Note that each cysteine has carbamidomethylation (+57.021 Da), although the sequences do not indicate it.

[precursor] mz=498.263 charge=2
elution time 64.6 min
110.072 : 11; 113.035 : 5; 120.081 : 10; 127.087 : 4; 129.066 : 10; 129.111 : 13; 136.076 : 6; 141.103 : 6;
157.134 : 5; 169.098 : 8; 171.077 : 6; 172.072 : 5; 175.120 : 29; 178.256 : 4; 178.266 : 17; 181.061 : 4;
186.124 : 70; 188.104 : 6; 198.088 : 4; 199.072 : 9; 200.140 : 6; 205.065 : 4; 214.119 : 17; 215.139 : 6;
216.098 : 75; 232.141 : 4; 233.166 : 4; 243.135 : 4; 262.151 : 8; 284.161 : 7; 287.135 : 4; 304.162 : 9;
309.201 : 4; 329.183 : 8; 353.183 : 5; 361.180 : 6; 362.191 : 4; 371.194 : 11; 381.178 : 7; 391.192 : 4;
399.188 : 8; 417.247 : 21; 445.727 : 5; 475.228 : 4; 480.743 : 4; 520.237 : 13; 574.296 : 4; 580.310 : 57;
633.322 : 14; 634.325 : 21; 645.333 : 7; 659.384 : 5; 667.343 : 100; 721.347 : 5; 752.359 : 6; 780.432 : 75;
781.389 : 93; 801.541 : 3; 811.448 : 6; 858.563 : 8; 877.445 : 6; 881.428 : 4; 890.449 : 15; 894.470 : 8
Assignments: y1 = 175.120, y2 = 304.162, y3 = 417.247, y4 = 580.310, y5 = 667.343, y6 = 780.432, y7 = 894.470, b2 = 216.098, b3 = 329.183, y2-NH3 = 287.135, y7-NH3 = 877.445, b2-H2O = 198.088, b2-NH3 = 199.072, b4-NH3 = 399.188, a2 = 188.104, int. IE-CO = 215.139, int. IE = 243.135, imm(Y) = 136.076
Proposed peptide: TNLSYIER, very high
Explained intensity: 47% | Bonds covered: 7 of 7 | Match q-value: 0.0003 | Source protein: Plasmid partitioning protein RepBf2 (repBf2, Q2JZ82) | Location: 166-173 | Precursor neutral mass: 994.511 Da

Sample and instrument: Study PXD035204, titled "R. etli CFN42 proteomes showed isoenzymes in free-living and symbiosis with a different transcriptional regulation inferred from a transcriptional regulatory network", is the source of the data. organism=Rhizobium etli CFN 42. The sample: strain: CFN42; material: free-living cells; setting: free-living culture; time: 6 h growth; medium: minimal medium with ammonium chloride and succinate. Digestion of the proteins employed trypsin. Run on LTQ, fragmented with HCD.